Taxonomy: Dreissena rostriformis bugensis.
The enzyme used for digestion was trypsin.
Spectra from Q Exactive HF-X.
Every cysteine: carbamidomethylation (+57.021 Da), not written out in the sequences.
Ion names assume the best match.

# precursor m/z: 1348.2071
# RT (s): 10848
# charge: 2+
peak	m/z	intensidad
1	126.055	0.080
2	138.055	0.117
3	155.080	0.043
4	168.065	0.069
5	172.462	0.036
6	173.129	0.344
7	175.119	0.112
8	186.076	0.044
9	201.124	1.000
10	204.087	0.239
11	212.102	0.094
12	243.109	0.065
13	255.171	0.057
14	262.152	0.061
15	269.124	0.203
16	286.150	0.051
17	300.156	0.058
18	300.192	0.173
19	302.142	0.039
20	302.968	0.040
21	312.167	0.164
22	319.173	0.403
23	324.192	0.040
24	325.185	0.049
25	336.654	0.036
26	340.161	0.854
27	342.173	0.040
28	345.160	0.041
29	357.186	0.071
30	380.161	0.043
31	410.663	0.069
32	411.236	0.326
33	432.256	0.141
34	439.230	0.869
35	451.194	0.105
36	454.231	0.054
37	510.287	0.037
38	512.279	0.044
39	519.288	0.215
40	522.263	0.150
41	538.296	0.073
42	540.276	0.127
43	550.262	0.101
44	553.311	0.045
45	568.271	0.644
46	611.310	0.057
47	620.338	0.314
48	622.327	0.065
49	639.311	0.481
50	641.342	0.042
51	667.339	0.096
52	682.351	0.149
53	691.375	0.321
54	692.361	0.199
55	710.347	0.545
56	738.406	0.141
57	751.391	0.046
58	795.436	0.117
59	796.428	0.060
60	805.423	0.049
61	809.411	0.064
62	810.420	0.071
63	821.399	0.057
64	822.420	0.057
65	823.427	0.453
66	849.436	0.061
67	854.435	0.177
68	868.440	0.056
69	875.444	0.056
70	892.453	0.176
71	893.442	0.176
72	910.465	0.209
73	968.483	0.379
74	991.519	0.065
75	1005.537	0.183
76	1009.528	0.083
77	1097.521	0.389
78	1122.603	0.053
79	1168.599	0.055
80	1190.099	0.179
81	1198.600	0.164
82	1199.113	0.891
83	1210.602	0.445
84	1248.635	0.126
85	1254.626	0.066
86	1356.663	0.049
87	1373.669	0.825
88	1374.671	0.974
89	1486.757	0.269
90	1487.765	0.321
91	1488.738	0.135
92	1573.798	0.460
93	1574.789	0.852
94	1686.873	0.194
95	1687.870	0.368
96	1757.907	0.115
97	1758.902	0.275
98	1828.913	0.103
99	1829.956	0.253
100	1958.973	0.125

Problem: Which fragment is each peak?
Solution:
201.12	b2
1374.67	y12 13C
439.23	PGGGAV internal
340.16	PGGGA internal
1574.79	y14 13C
1373.67	y12
1573.80	y14
1210.60	y11
319.17	y3
1097.52	y10
968.48	y9
1687.87	y15 13C
173.13	a2
691.38	y7
1487.77	y13 13C
620.34	y6
1486.76	y13
519.29	y5
269.12	PGGG internal
1686.87	y15
1190.10	y24-NH3 2+
854.44	y8
300.19	b3
1198.60	y24 2+
432.26	y4
738.41	b9
1757.91	y16
175.12	y1
212.10	PGG internal
1009.53	b12
991.52	b12-H2O
243.11	GGGA internal
262.15	y2
849.44	b10-H2O
300.16	AVE internal
1122.60	b13
1356.66	y12-NH3
302.14	y3-NH3

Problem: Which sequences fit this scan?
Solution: TVVPGGGAVEAALSIYLENYATSLGSR
Assignment confidence: 99%